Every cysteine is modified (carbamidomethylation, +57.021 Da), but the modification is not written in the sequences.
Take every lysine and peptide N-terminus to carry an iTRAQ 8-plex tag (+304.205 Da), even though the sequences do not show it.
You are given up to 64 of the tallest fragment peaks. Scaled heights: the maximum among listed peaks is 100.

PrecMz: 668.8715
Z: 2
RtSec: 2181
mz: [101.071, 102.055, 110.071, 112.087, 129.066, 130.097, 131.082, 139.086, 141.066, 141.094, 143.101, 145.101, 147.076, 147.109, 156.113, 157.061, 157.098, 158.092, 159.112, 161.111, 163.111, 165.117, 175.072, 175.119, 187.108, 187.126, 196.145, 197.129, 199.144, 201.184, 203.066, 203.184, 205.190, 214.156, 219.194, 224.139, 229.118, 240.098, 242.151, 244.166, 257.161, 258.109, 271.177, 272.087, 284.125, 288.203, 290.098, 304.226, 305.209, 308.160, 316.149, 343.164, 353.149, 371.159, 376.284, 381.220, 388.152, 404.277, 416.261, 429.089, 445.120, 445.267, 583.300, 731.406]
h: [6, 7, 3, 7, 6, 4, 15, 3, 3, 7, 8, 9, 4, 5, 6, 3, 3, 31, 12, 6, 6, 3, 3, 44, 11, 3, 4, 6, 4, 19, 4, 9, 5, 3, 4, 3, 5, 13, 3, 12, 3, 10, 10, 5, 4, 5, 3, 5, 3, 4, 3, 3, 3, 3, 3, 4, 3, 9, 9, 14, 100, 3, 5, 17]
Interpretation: VSDSVEQLR
Chance of being right: 0.99
Modified residues: only the fixed ones; Molecular formula: C49[13C]7H97N16[15N]O20; Theoretical neutral mass: 1335.7301 Da; Error: -1.2 ppm; Share of listed intensity explained: 30%; Bonds covered: 5 of 8; Protein match: Mitochondrial import receptor subunit TOM34 (Tomm34, Q3KRD5); Observed mass: 1335.728 Da
Matched peaks: 101.071 = immonium Q | 102.055 = immonium E | 112.087 = immonium R-17 | 158.092 = y1-17 | 175.119 = y1 | 271.177 = y2-17 | 272.087 = int(SDS-18) | 288.203 = y2 | 290.098 = int(SDS) | 305.209 = intact tag | 316.149 = int(SVE) | 376.284 = a1 | 404.277 = b1 | 416.261 = y3 | 731.406 = y6

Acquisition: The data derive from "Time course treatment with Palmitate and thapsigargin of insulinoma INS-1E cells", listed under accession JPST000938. The sample is from Rattus rattus. Protease used: trypsin. Recorded with HCD fragmentation (instrument: LTQ Orbitrap Velos).